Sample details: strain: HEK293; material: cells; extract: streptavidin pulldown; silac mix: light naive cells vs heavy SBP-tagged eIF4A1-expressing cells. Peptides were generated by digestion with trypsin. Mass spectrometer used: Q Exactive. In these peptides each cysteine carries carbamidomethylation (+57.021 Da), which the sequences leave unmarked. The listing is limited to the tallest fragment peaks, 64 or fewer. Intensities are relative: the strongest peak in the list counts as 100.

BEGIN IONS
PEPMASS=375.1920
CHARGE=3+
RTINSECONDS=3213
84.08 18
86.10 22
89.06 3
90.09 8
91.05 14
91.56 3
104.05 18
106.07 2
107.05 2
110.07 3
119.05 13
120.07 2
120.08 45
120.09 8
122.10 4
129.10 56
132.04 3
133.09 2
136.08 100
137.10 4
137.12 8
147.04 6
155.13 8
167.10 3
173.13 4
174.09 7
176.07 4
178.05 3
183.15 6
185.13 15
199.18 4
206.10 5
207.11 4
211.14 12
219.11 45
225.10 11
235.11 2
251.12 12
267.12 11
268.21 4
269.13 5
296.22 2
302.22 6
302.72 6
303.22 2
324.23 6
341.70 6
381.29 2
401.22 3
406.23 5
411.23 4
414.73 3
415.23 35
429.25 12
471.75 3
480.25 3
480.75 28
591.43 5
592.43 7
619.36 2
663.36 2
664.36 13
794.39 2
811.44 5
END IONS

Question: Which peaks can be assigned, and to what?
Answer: 104.05: imm(M), 120.08: imm(F), 136.08: imm(Y), 185.13: y1+, 207.11: internal FS-CO, 235.11: internal FS, 267.12: a2+, 341.70: y5++, 401.22: internal FSR[Label:13C(6)15N(4)], 406.23: y6-H2O++, 415.23: y6++, 429.25: y3+, 471.75: y7-H2O++, 480.75: y7++, 811.44: y6-H2O+

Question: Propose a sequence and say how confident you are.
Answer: YMFSR[Label:13C(6)15N(4)]PFR[Label:13C(6)15N(4)] 98%

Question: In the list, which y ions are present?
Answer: y1, y3, y5, y6 and y7.